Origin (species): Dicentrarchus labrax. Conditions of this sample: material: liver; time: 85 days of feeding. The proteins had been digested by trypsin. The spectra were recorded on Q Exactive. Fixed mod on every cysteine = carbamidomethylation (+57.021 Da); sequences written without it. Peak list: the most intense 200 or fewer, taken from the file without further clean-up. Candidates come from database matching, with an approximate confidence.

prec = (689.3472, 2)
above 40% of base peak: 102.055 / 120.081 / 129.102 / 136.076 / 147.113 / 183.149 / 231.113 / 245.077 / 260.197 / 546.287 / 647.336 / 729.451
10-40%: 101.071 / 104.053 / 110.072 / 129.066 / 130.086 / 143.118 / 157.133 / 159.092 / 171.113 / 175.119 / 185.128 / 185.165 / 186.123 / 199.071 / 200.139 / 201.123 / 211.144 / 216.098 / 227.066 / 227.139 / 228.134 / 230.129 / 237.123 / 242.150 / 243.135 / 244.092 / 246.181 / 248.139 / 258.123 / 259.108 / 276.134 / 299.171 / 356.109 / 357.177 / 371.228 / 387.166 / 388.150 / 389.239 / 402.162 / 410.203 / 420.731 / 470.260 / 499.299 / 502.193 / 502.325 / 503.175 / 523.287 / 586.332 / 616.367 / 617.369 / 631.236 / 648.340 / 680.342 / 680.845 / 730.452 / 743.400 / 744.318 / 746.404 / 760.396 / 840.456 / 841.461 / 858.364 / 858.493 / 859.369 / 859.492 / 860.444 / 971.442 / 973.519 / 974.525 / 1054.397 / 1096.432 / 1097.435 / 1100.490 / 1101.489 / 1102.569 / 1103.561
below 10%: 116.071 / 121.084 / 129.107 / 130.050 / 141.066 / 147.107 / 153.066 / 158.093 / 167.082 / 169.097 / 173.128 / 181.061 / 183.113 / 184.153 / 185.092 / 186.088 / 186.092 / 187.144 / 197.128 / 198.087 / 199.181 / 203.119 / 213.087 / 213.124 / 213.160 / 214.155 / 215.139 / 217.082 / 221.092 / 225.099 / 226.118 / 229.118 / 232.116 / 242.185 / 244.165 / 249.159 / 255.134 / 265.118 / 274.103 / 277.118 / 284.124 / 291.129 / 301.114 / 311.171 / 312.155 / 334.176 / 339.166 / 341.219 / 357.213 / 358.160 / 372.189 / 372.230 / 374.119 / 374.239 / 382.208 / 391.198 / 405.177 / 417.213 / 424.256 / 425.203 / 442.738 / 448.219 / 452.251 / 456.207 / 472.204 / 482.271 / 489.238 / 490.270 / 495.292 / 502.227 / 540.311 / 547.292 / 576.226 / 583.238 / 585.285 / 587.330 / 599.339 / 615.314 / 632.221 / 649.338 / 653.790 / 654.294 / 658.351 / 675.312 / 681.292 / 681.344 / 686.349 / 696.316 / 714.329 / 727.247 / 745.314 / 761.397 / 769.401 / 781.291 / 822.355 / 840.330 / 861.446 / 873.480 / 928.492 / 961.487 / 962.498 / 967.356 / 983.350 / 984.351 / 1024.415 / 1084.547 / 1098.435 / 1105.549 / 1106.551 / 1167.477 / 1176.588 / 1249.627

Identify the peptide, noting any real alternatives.
QFEDELNLELK (99%)

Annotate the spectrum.
101.071 a(1), 102.055 imm E, 120.081 imm F, 121.084 imm F iso1, 129.102 y(1)-H2O, 130.086 y(1)-NH3, 147.113 y(1), 242.185 y(2)-H2O, 248.139 a(2), 258.123 b(2)-H2O, 259.108 b(2)-NH3, 260.197 y(2), 276.134 b(2), 339.166 internal-ELN-H2O, 341.219 internal-LNL, 356.109 internal-EDE-H2O, 357.177 internal-ELN, 358.160 internal-DEL, 371.228 y(3)-H2O, 372.230 y(3)-H2O iso1, 374.119 internal-EDE, 387.166 b(3)-H2O, 388.150 b(3)-NH3, 389.239 y(3), 405.177 b(3), 470.260 internal-ELNL, 472.204 internal-DELN, 502.193 b(4)-H2O, 502.325 y(4), 503.175 b(4)-NH3, 599.339 y(5)-NH3, 616.367 y(5), 617.369 y(5) iso1, 631.236 b(5)-H2O, 632.221 b(5)-NH3, 680.342 parent-H2O(2+), 680.845 parent-H2O(2+) iso1, 681.344 parent-H2O(2+) iso2, 729.451 y(6), 730.452 y(6) iso1, 744.318 b(6)-H2O, 858.364 b(7)-H2O, 858.493 y(7), 859.369 b(7)-H2O iso1, 859.492 y(7) iso1, 971.442 b(8)-H2O, 973.519 y(8), 974.525 y(8) iso1, 1084.547 y(9)-H2O, 1100.490 b(9)-H2O, 1101.489 b(9)-H2O iso1, 1102.569 y(9), 1249.627 y(10)

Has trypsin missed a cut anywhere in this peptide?
Missed sites: 0.